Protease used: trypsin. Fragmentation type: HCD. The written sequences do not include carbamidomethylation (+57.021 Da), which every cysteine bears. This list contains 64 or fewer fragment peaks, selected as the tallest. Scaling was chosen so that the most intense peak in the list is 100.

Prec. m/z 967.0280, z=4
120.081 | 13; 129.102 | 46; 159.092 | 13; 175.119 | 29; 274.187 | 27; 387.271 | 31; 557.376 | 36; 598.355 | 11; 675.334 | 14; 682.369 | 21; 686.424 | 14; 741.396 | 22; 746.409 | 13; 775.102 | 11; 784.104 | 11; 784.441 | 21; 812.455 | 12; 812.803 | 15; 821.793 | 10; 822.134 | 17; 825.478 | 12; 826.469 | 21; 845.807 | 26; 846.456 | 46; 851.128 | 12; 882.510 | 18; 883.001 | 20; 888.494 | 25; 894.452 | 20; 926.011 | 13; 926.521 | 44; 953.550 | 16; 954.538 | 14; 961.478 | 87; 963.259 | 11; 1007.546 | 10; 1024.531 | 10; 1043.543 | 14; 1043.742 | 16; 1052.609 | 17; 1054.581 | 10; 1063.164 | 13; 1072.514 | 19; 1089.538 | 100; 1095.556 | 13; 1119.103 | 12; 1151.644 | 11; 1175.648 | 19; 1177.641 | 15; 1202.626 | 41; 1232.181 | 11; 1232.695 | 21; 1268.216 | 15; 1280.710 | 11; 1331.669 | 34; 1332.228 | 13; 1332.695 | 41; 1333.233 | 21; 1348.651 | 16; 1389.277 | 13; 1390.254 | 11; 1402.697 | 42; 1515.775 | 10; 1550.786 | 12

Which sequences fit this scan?
KILQDGGLQVVEKQNLSKEELIAELQDCEGLIVR - 99%

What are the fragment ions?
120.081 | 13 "none"; 129.102 | 46 "none"; 159.092 | 13 "none"; 175.119 | 29 "y1"; 274.187 | 27 "y2"; 387.271 | 31 "y3"; 557.376 | 36 "y5"; 598.355 | 11 "b5"; 675.334 | 14 "none"; 682.369 | 21 "none"; 686.424 | 14 "y6"; 741.396 | 22 "none"; 746.409 | 13 "b20+++"; 775.102 | 11 "none"; 784.104 | 11 "b21+++"; 784.441 | 21 "b21+++ iso1"; 812.455 | 12 "none"; 812.803 | 15 "none"; 821.793 | 10 "b22+++"; 822.134 | 17 "b22+++ iso1"; 825.478 | 12 "b8"; 826.469 | 21 "none"; 845.807 | 26 "none"; 846.456 | 46 "y7"; 851.128 | 12 "none"; 882.510 | 18 "b16++"; 883.001 | 20 "none"; 888.494 | 25 "b24+++"; 894.452 | 20 "none"; 926.011 | 13 "b17++"; 926.521 | 44 "none"; 953.550 | 16 "b9"; 954.538 | 14 "none"; 961.478 | 87 "y8"; 963.259 | 11 "none"; 1007.546 | 10 "none"; 1024.531 | 10 "none"; 1043.543 | 14 "none"; 1043.742 | 16 "none"; 1052.609 | 17 "b10"; 1054.581 | 10 "b19++"; 1063.164 | 13 "none"; 1072.514 | 19 "y9-NH3"; 1089.538 | 100 "y9"; 1095.556 | 13 "none"; 1119.103 | 12 "b20++"; 1151.644 | 11 "none"; 1175.648 | 19 "b21++"; 1177.641 | 15 "none"; 1202.626 | 41 "y10"; 1232.181 | 11 "b22++"; 1232.695 | 21 "none"; 1268.216 | 15 "none"; 1280.710 | 11 "b12"; 1331.669 | 34 "y11"; 1332.228 | 13 "b24++"; 1332.695 | 41 "none"; 1333.233 | 21 "none"; 1348.651 | 16 "none"; 1389.277 | 13 "none"; 1390.254 | 11 "none"; 1402.697 | 42 "y12"; 1515.775 | 10 "y13"; 1550.786 | 12 "none"

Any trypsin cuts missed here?
Count: 3. Location: after K1, K13 and K18.

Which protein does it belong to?
D-3-phosphoglycerate dehydrogenase (PHGDH, O43175), residues 21 to 54.

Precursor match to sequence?
The calculated m/z is 967.0239, so the error is +4.2 ppm.